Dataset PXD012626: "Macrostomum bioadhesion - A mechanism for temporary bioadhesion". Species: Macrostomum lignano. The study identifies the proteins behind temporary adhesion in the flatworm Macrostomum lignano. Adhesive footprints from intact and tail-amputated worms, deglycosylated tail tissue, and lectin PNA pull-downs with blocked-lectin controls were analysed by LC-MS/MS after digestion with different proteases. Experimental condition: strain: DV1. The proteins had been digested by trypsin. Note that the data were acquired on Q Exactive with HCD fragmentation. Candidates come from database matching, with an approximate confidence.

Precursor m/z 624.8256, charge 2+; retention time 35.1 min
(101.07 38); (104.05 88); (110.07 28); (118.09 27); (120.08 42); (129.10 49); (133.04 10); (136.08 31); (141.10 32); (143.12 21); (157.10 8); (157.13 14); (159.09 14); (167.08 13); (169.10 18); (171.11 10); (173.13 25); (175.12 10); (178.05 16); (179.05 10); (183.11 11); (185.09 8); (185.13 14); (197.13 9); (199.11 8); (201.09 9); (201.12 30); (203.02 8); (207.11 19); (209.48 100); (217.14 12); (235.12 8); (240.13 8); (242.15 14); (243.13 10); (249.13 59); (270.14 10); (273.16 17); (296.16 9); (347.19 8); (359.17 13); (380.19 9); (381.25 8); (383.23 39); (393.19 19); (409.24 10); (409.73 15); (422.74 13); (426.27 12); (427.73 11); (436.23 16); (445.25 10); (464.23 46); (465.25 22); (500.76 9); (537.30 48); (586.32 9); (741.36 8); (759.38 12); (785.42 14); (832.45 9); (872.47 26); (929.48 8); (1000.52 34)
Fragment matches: 118.09 is y1 +V, 249.13 is y2 +M, 785.42 is y7, 169.10 is b2 +AP, 464.23 is b5 +SAH, 759.38 is b8 +PPT, 380.19 is b8++, 872.47 is b9 +L, 1000.52 is b10 +Q, 500.76 is b10++, 359.17 is y3-H2O, 741.36 is b8-H2O, 427.73 is b9-H2O++, 141.10 is a2, 436.23 is a5, 296.16 is int(PPT), 393.19 is int(PSAH), 409.24 is int(PPTL), 537.30 is int(PPTLQ), 101.07 is imm(Q), 104.05 is imm(M), 110.07 is imm(H)
Proposed sequence: APSAHPPTLQMV, secure, 98%
Modifications: none
Monoisotopic mass: 1247.6332 Da
Mass error: +2.7 ppm
Explained intensity: 44%